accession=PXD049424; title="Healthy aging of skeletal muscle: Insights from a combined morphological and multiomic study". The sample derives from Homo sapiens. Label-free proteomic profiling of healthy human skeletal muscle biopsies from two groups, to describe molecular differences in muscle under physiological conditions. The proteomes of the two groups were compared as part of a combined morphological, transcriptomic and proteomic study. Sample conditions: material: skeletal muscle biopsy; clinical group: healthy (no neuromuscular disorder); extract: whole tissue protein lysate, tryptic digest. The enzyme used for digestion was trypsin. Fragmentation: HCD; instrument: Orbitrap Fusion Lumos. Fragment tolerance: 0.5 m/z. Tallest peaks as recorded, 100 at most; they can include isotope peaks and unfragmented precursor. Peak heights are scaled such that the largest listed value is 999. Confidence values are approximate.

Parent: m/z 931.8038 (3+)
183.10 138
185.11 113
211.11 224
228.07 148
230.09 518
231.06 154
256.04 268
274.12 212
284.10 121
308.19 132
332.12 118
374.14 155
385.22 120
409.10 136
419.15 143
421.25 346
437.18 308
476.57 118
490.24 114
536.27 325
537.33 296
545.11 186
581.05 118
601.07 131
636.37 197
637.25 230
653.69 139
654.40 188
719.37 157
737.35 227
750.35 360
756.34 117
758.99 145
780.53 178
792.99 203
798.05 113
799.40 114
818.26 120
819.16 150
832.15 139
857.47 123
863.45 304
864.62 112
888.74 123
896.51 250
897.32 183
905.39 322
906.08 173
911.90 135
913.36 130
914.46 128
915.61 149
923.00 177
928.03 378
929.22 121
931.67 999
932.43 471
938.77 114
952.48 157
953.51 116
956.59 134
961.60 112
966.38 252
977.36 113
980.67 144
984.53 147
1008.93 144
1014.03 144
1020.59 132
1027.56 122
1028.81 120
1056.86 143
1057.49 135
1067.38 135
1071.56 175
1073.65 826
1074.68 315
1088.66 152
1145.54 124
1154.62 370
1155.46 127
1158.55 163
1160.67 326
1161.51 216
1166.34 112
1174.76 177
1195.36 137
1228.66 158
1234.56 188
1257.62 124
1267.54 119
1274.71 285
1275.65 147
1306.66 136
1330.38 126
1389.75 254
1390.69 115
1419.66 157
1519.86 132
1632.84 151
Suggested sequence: DSAYVTW[+31.9898]EPPIIDGGSPIINYVVQK 0.85; alternatively another sequence or form 0.15
Mods: dioxidation on W7; Theoretical neutral mass: 2792.3909 Da; Error: -0.5 ppm; Cleavages seen: 14 of 24; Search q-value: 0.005; Organism: Homo sapiens; Residues whose order the peaks leave open: D1-A3, W7-E8, P10-I12, P17-I18, Y21-V22, V23-K25
What each peak is: 374.14 = y(3), 636.37 = y(5), 750.35 = y(6), 863.45 = y(7), 1073.65 = y(9), 1160.67 = y(10), 1274.71 = y(12), 1389.75 = y(13), 857.47 = y(16)++, 905.39 = y(17)++, 274.12 = b(3), 437.18 = b(4), 536.27 = b(5), 637.25 = b(6), 984.53 = b(8), 896.51 = y(17)-H2O++, 185.11 = b(2)-H2O, 256.04 = b(3)-H2O, 419.15 = b(4)-H2O, 966.38 = b(8)-H2O or b(18)++, 864.62 = y(7) isotope, 1074.68 = y(9) isotope, 1161.51 = y(10) isotope, 1275.65 = y(12) isotope, 1390.69 = y(13) isotope